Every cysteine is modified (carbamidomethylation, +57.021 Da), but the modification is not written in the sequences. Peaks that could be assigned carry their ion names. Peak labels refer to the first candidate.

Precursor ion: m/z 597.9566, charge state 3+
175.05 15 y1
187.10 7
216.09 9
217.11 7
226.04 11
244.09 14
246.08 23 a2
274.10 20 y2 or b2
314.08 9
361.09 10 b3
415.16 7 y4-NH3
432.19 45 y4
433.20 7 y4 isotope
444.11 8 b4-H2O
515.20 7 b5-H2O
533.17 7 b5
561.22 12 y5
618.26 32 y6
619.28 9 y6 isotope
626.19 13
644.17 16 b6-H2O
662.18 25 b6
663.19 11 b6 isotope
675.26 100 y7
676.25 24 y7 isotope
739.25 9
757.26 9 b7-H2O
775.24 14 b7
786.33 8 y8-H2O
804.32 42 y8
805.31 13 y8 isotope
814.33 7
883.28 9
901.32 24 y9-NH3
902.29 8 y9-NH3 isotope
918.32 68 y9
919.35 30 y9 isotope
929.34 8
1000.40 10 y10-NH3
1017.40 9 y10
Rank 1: CLSTAELVNEGGEGTVR
Confidence in the match: high
Formula: C72H122N22O29S
Precursor mass error: +0.6 ppm
Explained intensity: 86%
Bonds covered: 11 of 16
Organism: Trichodesmium erythraeum
Observed mass: 1790.848 Da

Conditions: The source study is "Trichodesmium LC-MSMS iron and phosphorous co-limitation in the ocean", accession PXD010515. Biological source: Trichodesmium erythraeum IMS101. Conditions of this sample: strain: IMS101. Protein digestion was performed with trypsin. Analysis was carried out on Orbitrap Fusion. MS2 resolution: low (0.5 m/z tolerance).